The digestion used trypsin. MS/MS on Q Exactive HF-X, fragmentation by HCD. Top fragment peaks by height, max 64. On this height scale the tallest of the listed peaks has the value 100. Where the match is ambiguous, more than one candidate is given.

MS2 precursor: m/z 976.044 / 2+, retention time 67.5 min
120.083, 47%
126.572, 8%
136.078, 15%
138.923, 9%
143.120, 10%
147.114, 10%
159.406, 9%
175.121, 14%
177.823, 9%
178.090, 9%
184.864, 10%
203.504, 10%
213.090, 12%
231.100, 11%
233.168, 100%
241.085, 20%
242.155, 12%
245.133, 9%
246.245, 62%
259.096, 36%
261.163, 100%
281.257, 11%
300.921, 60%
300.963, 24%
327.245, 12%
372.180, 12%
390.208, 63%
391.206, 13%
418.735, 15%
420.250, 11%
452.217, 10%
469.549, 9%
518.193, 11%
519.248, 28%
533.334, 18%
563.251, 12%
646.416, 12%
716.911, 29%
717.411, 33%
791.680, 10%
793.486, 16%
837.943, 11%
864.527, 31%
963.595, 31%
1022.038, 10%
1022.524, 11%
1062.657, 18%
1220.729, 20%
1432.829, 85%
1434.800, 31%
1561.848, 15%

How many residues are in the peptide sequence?
Residues: 18.

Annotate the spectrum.
y1 +K	147.114
y4 +TTA	420.250
y5 +L	533.334
y6 +L	646.416
y7 +F	793.486
y8 +A	864.527
y9 +V	963.595
y10 +V	1062.657
y12 +GT	1220.729
y14 +PD	1432.829
y14 2+	716.911
y15 +E	1561.848
b2 +FL	261.163
b3 +E	390.208
b4 +E	519.248
a2	233.168
internal PD	213.090
internal EE-CO	231.100
internal EE-H2O	241.085
internal EE	259.096
internal LEE	372.180
F immonium	120.083
y14 2+ iso1	717.411

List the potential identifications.
#1 FLEEPDGTVVAFLLTTAK (prob. 0.90)

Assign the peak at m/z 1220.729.
The ion y12 gives the peak at m/z 1220.729; it corresponds to the last 12 residues (GTVVAFLLTTAK), charge 1+.

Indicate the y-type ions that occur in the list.
y1, y4, y5, y6, y7, y8, y9, y10, y12, y14 and y15.